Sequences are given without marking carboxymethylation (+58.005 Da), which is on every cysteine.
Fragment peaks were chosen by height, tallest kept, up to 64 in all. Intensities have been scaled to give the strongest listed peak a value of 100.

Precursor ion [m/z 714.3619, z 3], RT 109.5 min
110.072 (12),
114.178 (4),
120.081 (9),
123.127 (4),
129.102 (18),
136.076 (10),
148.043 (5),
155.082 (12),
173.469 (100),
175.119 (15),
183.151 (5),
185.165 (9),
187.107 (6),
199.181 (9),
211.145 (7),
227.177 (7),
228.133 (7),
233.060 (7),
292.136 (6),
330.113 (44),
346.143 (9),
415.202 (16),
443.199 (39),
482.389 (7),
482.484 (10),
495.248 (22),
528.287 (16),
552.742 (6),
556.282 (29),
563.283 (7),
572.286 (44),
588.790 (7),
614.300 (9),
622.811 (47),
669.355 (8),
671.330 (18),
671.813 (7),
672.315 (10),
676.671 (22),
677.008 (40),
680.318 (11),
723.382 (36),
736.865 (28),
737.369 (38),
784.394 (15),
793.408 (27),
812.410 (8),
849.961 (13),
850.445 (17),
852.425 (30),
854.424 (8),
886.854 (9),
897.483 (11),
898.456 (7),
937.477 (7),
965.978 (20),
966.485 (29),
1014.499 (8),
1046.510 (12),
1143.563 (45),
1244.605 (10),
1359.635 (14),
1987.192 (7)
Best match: unassigned
Neutral mass: 2140.064 Da

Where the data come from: The analysed material came from Homo sapiens. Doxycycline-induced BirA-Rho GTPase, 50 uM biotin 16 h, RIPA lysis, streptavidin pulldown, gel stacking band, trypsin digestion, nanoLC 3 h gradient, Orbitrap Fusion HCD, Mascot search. Experimental condition: material: immortalized podocytes, streptavidin pulldown; treatment: BioID bait Cdc42; genotype: wild type. The peptides come from proteins digested with trypsin. Analysis was carried out on Orbitrap Fusion.